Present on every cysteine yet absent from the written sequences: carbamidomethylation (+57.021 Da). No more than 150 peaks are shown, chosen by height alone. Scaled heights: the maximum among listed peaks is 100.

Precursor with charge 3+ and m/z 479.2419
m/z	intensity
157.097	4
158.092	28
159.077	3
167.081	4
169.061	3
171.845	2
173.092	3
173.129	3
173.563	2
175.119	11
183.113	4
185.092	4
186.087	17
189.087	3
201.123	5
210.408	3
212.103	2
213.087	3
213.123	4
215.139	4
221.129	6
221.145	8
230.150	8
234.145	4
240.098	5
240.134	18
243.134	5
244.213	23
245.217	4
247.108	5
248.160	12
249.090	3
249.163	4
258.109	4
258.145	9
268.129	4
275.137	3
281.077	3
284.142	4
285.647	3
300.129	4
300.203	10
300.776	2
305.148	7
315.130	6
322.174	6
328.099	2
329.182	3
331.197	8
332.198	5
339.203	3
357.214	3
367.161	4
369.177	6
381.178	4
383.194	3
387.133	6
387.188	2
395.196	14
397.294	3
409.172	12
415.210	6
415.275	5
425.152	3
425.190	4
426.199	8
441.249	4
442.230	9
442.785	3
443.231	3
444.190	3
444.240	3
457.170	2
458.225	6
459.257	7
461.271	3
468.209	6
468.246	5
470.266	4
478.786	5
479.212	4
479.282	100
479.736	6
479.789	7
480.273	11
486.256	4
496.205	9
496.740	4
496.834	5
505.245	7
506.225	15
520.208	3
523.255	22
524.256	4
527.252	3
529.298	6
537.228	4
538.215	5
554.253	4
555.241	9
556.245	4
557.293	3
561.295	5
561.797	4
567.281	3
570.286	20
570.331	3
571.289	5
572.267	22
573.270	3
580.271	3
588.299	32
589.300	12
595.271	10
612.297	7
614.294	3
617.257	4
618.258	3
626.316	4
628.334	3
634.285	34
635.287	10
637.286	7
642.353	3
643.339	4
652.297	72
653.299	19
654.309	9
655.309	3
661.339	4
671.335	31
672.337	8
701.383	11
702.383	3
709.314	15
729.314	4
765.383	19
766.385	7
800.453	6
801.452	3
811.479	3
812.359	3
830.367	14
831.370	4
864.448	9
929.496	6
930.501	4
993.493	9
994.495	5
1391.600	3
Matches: {"NAEKEVIEQM[Oxidation]TK": "secure, 99%"}
Mods: oxidation on M10
Molecular formula: C59H102N16O23S
Precursor error: +1.0 ppm
Bond coverage: 10 of 11
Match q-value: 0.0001
Protein match: Uncharacterized protein (EHI_095180, C4M4T0)
Neutral mass: 1434.704 Da
Order taken from the database: T11-K12
Marked peaks: 158.09: a2 | 169.06: b2-NH3 | 186.09: b2 | 215.14: internal-IE-CO | 230.15: y2-H2O | 240.10: internal-EQ-H2O | 240.13: internal-EK-H2O | 243.13: internal-IE | 248.16: y2 | 249.09: internal-M[Oxidation]T | 249.16: y2 iso1 | 258.11: internal-EQ | 258.15: internal-EK | 315.13: b3 | 329.18: internal-AEK | 331.20: y3-CH4SO | 339.20: internal-KEV-H2O | 357.21: internal-KEV | 369.18: internal-EKE-H2O | 383.19: y6(2+) | 387.19: internal-EKE | 395.20: y3 | 426.20: b4-NH3 | 458.23: internal-AEKE | 459.26: y4-CH4SO | 486.26: internal-EKEV | 505.25: y4-H2O | 506.23: y4-NH3 | 523.26: y4 | 524.26: y4 iso1 | 529.30: y9-CH4SO(2+) | 554.25: b5-H2O | 555.24: b5-NH3 | 556.25: b5-NH3 iso1 | 561.30: y9(2+) | 561.80: y9(2+) iso1 | 572.27: b5 | 573.27: b5 iso1 | 588.30: y5-CH4SO | 589.30: y5-CH4SO iso1 | 634.29: y5-H2O | 635.29: y5-H2O iso1 | 643.34: a6 | 652.30: y5 | 653.30: y5 iso1 | 661.34: y11(2+) | 671.34: b6 | 672.34: b6 iso1 | 701.38: y6-CH4SO | 702.38: y6-CH4SO iso1 | 765.38: y6 | 766.39: y6 iso1 | 800.45: y7-CH4SO | 801.45: y7-CH4SO iso1 | 864.45: y7 | 929.50: y8-CH4SO | 930.50: y8-CH4SO iso1 | 993.49: y8 | 994.50: y8 iso1

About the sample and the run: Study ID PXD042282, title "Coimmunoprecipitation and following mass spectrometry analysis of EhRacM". Species sampled: Entamoeba histolytica HM-1:IMSS. The sample: strain: HM-1:IMSS; material: trophozoites; genotype: empty vector (pEhEx-HA mock); treatment: DSP crosslinking; medium: BIS medium; extract: anti-HA co-immunoprecipitation eluate. Protein digestion was performed with trypsin. Which instrument? Orbitrap Fusion Lumos.